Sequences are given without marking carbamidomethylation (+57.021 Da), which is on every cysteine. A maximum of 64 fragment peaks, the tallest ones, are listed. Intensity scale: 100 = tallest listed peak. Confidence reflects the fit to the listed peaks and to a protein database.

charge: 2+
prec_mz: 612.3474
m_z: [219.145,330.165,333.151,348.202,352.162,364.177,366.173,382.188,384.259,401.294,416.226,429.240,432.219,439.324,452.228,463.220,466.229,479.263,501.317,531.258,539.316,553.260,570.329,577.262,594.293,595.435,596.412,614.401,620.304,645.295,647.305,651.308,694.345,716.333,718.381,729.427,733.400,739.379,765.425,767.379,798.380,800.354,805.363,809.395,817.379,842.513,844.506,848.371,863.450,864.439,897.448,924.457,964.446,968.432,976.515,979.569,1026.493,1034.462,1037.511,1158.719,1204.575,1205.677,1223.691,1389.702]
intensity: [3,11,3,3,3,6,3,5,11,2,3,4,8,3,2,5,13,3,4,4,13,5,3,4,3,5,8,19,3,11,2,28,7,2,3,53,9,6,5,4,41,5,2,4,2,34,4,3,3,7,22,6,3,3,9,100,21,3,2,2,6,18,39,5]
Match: FPHIDLVVQR, probability 0.99
Modified residues: none
Calculated mass: 1222.6822 Da
Precursor mass error: -1.6 ppm
Share of listed intensity explained: 42%
Cleavages seen: 5 of 9
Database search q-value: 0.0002
Protein's organism: Homo sapiens
Observed mass: 1222.680 Da
Residues whose order the peaks leave open: F1-P2, V7-R10
Ion assignments: y4 501.317, y5 +L 614.401, y6 +D 729.427, y7 +I 842.513, y8 +H 979.569, b3 +FPH 382.188, b3-H2O 364.177, prec 1223.691, PHI internal 348.202, HIDL internal 479.263

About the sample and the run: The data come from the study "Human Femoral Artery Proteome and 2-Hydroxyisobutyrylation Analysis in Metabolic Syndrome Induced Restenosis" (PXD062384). The sample was taken from Homo sapiens. The digestion used trypsin. MS used: timsTOF Pro. Where isotope peaks gave a fragment's charge, it was converted to its singly charged m/z.